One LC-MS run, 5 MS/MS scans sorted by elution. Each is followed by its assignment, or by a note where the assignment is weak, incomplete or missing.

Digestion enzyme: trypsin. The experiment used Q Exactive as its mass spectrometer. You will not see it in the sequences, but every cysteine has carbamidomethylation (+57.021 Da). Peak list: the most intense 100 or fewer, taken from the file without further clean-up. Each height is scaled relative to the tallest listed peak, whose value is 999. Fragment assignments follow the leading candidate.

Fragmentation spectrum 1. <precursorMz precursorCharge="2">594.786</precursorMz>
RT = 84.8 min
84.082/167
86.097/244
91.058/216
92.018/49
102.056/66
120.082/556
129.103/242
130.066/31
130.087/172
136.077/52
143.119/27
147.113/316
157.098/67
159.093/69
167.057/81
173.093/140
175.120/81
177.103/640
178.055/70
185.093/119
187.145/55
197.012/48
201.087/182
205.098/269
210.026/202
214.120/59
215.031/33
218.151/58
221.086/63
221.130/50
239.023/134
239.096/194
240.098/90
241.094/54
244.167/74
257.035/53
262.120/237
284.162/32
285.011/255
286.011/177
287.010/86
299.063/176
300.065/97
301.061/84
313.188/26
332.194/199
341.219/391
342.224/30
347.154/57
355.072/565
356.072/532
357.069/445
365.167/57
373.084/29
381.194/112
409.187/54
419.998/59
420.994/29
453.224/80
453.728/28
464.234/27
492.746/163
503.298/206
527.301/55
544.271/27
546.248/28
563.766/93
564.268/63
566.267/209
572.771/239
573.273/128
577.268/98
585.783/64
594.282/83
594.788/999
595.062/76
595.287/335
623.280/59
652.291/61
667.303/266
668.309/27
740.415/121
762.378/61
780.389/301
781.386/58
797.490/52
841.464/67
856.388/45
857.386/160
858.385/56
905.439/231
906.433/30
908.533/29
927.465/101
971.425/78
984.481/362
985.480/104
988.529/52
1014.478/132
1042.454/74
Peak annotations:
- imm(K-NH3), 84.082
- imm(L/I), 86.097
- imm(F), 120.082
- y1-H2O+, 129.103
- y1-NH3+, 130.087
- y1+, 147.113
- a2+, 177.103
- b2+, 205.098
- y2+, 218.151
- b3+, 262.120
- y4+, 332.194
- a4+, 381.194
- b4+, 409.187
- y9++, 464.234
- y10++, 492.746
- prec-H2O++, 585.783
- prec++, 594.788
- prec++ iso1, 595.287
- y7+, 667.303
- y7+ iso1, 668.309
- y8-H2O+, 762.378
- y8+, 780.389
- y8+ iso1, 781.386
- b8+, 857.386
- b8+ iso1, 858.385
- y9+, 927.465
- b10+, 971.425
- y10+, 984.481
- y10+ iso1, 985.480
- b11+, 1042.454
Matches:
- GFGFITPDGGAK and a sodium ion in place of a proton (+21.982 Da), position not fixed by the fragments: strong, 90%
Precursor neutral mass: 1187.557 Da

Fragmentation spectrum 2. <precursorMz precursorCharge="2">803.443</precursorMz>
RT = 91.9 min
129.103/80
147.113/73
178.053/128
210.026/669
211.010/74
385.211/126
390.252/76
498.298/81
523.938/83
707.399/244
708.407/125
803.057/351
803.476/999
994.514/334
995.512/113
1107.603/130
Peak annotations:
- b4+, 385.211
- b5+, 498.298
- y7+, 707.399
- y7+ iso1, 708.407
- y10+, 994.514
- y10+ iso1, 995.512
- y11+, 1107.603
Matches:
- AAIELLDATPIHGAGR selected as M+1: strong, 90%
PTMs: none
Explained intensity: 31%
Precursor neutral mass: 1604.871 Da (M+1 peak)

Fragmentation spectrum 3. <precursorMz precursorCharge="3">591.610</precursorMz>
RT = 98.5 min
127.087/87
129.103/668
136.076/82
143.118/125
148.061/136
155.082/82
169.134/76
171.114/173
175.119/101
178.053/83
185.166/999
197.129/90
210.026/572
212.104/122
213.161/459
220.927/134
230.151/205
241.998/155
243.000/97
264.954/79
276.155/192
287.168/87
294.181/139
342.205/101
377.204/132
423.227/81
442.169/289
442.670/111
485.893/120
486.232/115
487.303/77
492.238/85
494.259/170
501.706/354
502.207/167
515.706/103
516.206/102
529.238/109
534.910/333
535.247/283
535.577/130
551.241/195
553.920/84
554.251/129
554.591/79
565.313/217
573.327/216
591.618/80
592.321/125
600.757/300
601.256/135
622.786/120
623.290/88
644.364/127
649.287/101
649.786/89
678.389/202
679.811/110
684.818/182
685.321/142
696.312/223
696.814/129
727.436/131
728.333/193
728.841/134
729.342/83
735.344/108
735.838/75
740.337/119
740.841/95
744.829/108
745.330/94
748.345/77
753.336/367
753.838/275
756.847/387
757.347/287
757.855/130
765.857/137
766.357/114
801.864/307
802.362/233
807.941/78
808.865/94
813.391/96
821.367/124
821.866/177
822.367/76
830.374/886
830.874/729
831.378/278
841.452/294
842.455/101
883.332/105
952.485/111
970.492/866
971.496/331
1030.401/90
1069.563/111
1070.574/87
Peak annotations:
- a2+, 143.118
- y1+, 148.061
- b2+, 171.114
- y2+, 276.155
- y5++, 287.168
- y3+, 377.204
- y9-NH3++, 494.259
- y14+++, 534.910
- y14+++ iso1, 535.247
- y14+++ iso2, 535.577
- y15+++, 553.920
- y15+++ iso1, 554.251
- y5+, 573.327
- prec+++, 591.618
- y11++, 622.786
- y11++ iso1, 623.290
- y6+, 644.364
- y12++, 696.312
- y12++ iso1, 696.814
- y13-NH3++, 744.829
- y13-NH3++ iso1, 745.330
- y13++, 753.336
- y13++ iso1, 753.838
- y14++, 801.864
- y14++ iso1, 802.362
- b15++, 813.391
- y15-H2O++, 821.367
- y15-NH3++, 821.866
- y15-NH3++ iso1, 822.367
- y15++, 830.374
- y15++ iso1, 830.874
- y15++ iso2, 831.378
- b8+, 883.332
- b9+, 1030.401
Matches:
- LGPNFDSNFVAPVTKE with a calcium ion in place of two protons (+37.947 Da) (unlocalised): strong, 90%
Precursor neutral mass: 1771.808 Da

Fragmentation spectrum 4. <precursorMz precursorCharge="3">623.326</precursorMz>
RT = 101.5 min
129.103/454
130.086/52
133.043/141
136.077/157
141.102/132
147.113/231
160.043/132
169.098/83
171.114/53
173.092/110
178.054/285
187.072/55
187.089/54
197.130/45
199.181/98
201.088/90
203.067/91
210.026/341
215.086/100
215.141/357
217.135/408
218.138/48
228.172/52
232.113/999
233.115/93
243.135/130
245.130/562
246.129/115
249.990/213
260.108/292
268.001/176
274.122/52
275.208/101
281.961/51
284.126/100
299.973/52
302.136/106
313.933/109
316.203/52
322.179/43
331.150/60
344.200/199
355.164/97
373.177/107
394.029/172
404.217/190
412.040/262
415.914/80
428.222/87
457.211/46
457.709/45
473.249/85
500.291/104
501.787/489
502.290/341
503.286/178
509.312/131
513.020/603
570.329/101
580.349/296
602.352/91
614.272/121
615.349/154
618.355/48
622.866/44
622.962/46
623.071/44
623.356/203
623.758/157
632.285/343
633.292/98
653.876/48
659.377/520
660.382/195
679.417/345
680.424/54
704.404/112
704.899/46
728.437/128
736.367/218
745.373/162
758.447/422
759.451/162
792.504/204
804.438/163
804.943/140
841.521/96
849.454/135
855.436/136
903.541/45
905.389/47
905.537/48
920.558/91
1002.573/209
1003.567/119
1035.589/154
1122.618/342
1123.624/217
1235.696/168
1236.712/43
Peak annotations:
- y1-H2O+, 129.103
- y1-NH3+, 130.086
- a1+, 133.043
- y1+, 147.113
- a2+, 232.113
- a2+ iso1, 233.115
- b2+, 260.108
- y2+, 275.208
- int. AET-H2O, 284.126
- int. AET, 302.136
- b3+, 331.150
- int. AETA, 373.177
- y4+, 509.312
- y5+, 580.349
- b6-H2O+, 614.272
- y11++, 618.355
- b6+, 632.285
- b6+ iso1, 633.292
- y12++, 653.876
- y6+, 679.417
- y6+ iso1, 680.424
- y13++, 704.404
- b7+, 745.373
- y7+, 792.504
- y15++, 804.438
- y15++ iso1, 804.943
- y8-NH3+, 903.541
- y8+, 920.558
- y9+, 1035.589
- y10+, 1122.618
- y10+ iso1, 1123.624
- y11+, 1235.696
Matches:
- CVAETALSDQLVASFKK selected as M+1: very strong, 99%
PTMs: only the fixed ones
Explained intensity: 36%
Precursor neutral mass: 1866.956 Da (M+1 peak)

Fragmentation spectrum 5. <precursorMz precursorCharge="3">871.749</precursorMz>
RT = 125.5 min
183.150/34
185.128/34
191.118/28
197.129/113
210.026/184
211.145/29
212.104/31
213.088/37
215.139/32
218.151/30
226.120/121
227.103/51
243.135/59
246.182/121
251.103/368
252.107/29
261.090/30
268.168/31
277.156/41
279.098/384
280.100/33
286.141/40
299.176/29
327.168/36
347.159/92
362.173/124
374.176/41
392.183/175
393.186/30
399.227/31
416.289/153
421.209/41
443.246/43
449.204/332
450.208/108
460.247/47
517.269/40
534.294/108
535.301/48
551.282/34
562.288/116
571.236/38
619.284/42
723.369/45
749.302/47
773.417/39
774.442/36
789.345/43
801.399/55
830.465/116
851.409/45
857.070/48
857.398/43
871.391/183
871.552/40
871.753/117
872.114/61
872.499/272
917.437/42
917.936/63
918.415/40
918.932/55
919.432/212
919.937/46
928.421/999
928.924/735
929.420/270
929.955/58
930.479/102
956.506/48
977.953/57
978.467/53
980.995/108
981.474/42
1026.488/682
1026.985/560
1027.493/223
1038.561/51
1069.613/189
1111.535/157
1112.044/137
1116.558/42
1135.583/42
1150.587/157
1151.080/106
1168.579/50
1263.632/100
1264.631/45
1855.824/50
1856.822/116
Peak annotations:
- int. LP-CO, 183.150
- int. PV, 197.129
- int. LP, 211.145
- int. EI-CO, 215.139
- int. PGA, 226.120
- int. EI, 243.135
- y2+, 246.182
- a2+, 251.103
- a2+ iso1, 252.107
- b2-H2O+, 261.090
- int. GLP, 268.168
- int. YL, 277.156
- b2+, 279.098
- b2+ iso1, 280.100
- int. IDG, 286.141
- b3-H2O+, 374.176
- b3+, 392.183
- b3+ iso1, 393.186
- int. IDGI, 399.227
- y4+, 416.289
- a4+, 421.209
- b4+, 449.204
- b4+ iso1, 450.208
- a5+, 534.294
- a5+ iso1, 535.301
- b5+, 562.288
- y8+, 830.465
- prec+++, 871.753
- y18++, 928.421
- y18++ iso1, 928.924
- y18++ iso2, 929.420
- y19++, 977.953
- y20++, 1026.488
- y20++ iso1, 1026.985
- y20++ iso2, 1027.493
- y22++, 1111.535
- y22++ iso1, 1112.044
- y11+, 1116.558
- y12+, 1263.632
- y12+ iso1, 1264.631
- y18+, 1855.824
Matches:
- DYLGLPVPGAETDFGNDGEIDGIVK with a sodium ion in place of a proton (+21.982 Da) (unlocalised): weak, 40%
- anything else: weak, 60%
Precursor neutral mass: 2612.225 Da